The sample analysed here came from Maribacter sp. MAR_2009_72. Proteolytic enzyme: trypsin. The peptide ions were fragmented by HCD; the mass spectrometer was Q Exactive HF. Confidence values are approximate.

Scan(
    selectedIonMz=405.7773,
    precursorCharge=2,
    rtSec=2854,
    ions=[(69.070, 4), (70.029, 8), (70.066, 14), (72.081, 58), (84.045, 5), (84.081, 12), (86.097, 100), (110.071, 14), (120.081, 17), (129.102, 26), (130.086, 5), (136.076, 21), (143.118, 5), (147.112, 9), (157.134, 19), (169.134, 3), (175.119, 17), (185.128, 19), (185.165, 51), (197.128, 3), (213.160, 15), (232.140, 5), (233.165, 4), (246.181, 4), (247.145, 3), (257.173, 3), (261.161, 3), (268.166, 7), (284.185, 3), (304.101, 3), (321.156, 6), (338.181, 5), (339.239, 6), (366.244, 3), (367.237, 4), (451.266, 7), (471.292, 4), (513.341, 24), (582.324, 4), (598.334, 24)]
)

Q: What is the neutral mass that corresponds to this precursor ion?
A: 809.540 Da, calculated as (m/z − 1.00728) × 2.

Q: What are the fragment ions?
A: 70.07: P immonium, 72.08: V immonium, 84.08: K-NH3 immonium, 86.10: L/I immonium, 129.10: y1-H2O, 130.09: y1-NH3, 147.11: y1, 157.13: a2, 185.13: b2, 185.17: internal LV-CO, 213.16: internal LV, 246.18: y2, 257.17: y5^2+, 268.17: internal IPG, 367.24: internal PGLV, 513.34: y5

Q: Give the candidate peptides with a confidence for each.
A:
1. ALIPGLVK	0.95